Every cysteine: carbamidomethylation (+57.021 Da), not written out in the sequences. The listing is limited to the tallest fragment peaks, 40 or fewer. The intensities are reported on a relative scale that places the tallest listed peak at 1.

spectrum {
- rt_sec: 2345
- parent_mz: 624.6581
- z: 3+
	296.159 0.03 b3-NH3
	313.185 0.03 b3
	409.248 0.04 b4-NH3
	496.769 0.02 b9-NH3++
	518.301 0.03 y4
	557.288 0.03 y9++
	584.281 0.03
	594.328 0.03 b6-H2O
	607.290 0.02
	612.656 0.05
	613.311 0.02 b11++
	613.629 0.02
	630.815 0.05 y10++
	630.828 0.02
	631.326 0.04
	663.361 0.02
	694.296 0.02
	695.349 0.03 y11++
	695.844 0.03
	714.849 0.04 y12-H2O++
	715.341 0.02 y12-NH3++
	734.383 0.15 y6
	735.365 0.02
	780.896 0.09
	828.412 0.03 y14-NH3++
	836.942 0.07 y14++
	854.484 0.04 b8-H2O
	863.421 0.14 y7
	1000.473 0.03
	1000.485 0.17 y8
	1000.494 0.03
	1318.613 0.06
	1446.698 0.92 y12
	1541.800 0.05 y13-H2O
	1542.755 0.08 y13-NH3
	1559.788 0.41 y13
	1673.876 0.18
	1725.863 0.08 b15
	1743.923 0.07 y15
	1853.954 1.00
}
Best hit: QALLGEFLHESENTRK
Reliability: secure
Monoisotopic mass: 1870.9537 Da
Error: -0.7 ppm
Intensity explained: 61%
Cleavages seen: 13 of 15
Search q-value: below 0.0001
Protein's organism: Chryseobacterium nematophagum
Measured neutral mass: 1870.952 Da

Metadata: Biological source: Chryseobacterium nematophagum. Digestion of the proteins employed trypsin. Run on timsTOF HT.